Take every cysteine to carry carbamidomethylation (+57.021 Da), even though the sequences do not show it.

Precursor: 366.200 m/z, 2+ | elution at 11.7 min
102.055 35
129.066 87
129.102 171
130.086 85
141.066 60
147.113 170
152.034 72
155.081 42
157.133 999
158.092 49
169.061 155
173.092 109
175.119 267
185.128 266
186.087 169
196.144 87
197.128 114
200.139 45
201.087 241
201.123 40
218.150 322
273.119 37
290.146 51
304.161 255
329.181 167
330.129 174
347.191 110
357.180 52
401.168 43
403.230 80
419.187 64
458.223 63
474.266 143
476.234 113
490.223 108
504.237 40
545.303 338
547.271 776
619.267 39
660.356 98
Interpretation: ALAEEAK
ID confidence: 99%
Modified residues: none
Calculated monoisotopic mass: 730.3861 Da
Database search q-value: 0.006
From protein: Plectin (PLEC, Q15149)
Protein positions: 1945-1951
Measured neutral mass: 730.385 Da
Peak labels: 102.055: imm. E, 129.102: y_1-18, 130.086: y_1-17, 147.113: y_1, 157.133: a_2, 173.092: internal AE-28, 185.128: b_2, 200.139: y_2-18, 201.087: internal AE, 201.123: y_2-17, 218.150: y_2, 329.181: y_3-18, 330.129: internal AEE, 347.191: y_3, 401.168: internal AEEA, 458.223: y_4-18, 476.234: y_4, 547.271: y_5, 660.356: y_6

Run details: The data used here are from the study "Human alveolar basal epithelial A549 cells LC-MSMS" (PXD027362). Species of origin: Homo sapiens. Conditions of this sample: strain: A549; material: cell lysate. Peptides were produced with trypsin as the protease. MS/MS on Q Exactive HF, fragmentation by HCD.